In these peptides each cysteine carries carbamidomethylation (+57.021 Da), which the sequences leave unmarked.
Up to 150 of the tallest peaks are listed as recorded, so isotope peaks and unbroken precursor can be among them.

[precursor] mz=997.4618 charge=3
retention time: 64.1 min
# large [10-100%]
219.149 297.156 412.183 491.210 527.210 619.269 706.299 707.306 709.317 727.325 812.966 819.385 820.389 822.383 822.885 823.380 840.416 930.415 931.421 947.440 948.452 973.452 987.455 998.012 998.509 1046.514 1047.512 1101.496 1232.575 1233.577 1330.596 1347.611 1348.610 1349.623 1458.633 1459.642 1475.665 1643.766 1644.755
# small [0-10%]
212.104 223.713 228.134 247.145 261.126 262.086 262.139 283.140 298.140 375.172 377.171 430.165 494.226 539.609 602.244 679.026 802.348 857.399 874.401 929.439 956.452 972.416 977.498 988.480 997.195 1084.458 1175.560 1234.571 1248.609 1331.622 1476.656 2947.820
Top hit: FVPAENDSILM[+15.9949]NPAQDGEVQLSQNDDK 99%
PTMs: oxidation on M11 | Formula: C125H196N34O49S | Precursor mass error: +0.8 ppm | Share of listed intensity explained: 77% | Protein match: TP53-binding protein 1 (TP53BP1, Q12888) | Location: 559-585 | Measured neutral mass: 2989.364 Da
Peak labels: 212.104: int(NP), 219.149: a2, 228.134: int(VQ), 247.145: b2, 261.126: int(LM[+15.9949]), 262.086: int(M[+15.9949]N), 262.139: y2, 283.140: int(NPA), 297.156: int(PAQ), 298.140: int(PAE), 375.172: int(LM[+15.9949]N), 377.171: y3, 412.183: int(PAEN), 491.210: y4, 527.210: int(PAEND), 602.244: y5-NH3, 619.269: y5, 706.299: y6, 707.306: y6 iso1, 802.348: y7-NH3, 819.385: y7, 820.389: y7 iso1, 822.383: y15++, 822.885: y15++ iso1, 929.439: y8-H2O, 930.415: y8-NH3, 931.421: y8-NH3 iso1, 947.440: y8, 948.452: y8 iso1, 956.452: b9-NH3, 973.452: b9, 1046.514: y9, 1047.512: y9 iso1, 1175.560: y10, 1232.575: y11, 1233.577: y11 iso1, 1234.571: y11 iso2, 1330.596: b12-NH3, 1347.611: b12, 1348.610: b12 iso1, 1349.623: b12 iso2, 1458.633: y13-NH3, 1459.642: y13-NH3 iso1, 1475.665: y13, 1643.766: b15

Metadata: Taxonomy: Homo sapiens. Conditions of this sample: strain: U2OS; treatment: untreated; time: 0 h; extract: His10-SUMO-2 conjugate purification (denaturing). For digestion, trypsin was used. The spectra were recorded with HCD fragmentation.